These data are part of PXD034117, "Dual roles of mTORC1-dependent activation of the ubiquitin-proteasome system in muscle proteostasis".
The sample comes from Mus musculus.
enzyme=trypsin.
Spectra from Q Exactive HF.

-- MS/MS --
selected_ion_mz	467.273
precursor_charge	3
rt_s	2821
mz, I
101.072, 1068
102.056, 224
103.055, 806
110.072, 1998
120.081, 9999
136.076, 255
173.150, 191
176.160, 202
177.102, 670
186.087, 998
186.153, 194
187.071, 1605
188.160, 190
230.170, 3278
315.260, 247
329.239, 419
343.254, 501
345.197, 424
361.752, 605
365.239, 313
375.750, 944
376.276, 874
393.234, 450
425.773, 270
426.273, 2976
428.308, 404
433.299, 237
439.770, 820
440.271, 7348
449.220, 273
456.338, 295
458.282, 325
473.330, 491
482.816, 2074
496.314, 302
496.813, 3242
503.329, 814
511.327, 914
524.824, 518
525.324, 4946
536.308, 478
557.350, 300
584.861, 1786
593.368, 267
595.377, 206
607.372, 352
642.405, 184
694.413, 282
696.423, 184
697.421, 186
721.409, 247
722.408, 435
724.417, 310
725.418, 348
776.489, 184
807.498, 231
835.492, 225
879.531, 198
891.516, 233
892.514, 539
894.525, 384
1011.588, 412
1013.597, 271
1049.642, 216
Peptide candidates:
  [TMT6plex]-YK[TMT6plex]ELGFQG (98%)
Formula: C60[13C]8H104N12[15N]2O17 | Monoisotopic mass: 1398.7913 Da | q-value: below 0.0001 | Order taken from the database: F6-G8
Explained peaks: b1 393.234, b2^2 375.750, b3 879.531, b3^2 440.271, b4^2 496.813, b5 1049.642, b5^2 525.324, y2-H2O 186.087, y2-NH3 187.071, a1 365.239, immonium Q 101.072, immonium E 102.056, immonium F 120.081, immonium Y 136.076, whole tag 230.170